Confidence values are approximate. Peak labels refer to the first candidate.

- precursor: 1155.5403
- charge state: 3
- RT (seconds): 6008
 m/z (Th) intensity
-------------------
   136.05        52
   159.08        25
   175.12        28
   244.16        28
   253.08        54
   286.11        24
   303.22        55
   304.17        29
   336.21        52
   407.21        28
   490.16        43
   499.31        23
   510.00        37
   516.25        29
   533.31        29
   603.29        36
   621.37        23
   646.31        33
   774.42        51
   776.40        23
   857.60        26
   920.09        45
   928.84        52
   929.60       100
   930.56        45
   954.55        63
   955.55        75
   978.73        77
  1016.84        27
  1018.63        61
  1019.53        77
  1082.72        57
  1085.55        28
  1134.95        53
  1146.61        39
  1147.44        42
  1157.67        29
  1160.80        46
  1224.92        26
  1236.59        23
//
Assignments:
y1: 175.12
y2: 303.22
y4: 533.31
y5: 646.31
y7: 774.42
y9: 1018.63
y9++: 510.00
y10: 1146.61
b3: 336.21
b4: 407.21
b6: 621.37
b10: 1085.55
b17++: 928.84
b18++: 978.73
y2-NH3: 286.11
y4-NH3: 516.25
b6-H2O: 603.29
b17-H2O++: 920.09
immonium Y: 136.05
Assignment: YGDATLVDHLAYDGLHDVFTDQPM(ox)GALTEQR
Confidence in the match: very likely, 90%
Alternative assignments: none close
Modified residues: oxidation on M24
Theoretical neutral mass: 3463.5990 Da
Precursor error: +0.0 ppm
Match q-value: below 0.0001
Precursor neutral mass: 3463.599 Da

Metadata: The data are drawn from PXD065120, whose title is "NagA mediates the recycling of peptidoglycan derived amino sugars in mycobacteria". Sample from Mycolicibacterium smegmatis. The sample: material: whole cells; medium: Middlebrook 7H9; time: mid-exponential phase (OD600 0.8); genotype: wild type. Proteolysis was carried out with trypsin. Source instrument: Orbitrap Fusion. Fragment masses are of low resolution, good to about 0.5 m/z.